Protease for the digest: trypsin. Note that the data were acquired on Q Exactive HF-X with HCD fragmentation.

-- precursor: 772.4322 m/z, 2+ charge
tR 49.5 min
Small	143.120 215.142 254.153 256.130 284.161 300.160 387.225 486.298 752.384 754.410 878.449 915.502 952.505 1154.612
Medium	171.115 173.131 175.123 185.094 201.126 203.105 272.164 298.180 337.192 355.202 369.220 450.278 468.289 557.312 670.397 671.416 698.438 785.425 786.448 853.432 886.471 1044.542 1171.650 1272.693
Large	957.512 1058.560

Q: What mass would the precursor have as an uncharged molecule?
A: 1542.850 Da, the result of (m/z minus 1.00728) times 2.

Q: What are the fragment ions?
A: 175.123 y1, 557.312 y5, 670.397 y6, 785.425 y7, 886.471 y8, 957.512 y9, 1058.560 y10, 1171.650 y11, 1272.693 y12, 171.115 b2, 272.164 b3, 486.298 b5, 1154.612 y11-NH3, 254.153 b3-H2O, 355.202 b4-H2O, 468.289 b5-H2O, 143.120 a2, 185.094 internal TT-H2O, 203.105 internal TT, 215.142 internal TL

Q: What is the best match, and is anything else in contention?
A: VATTLTATDLPLGDR
Assignment confidence: almost certain, 99%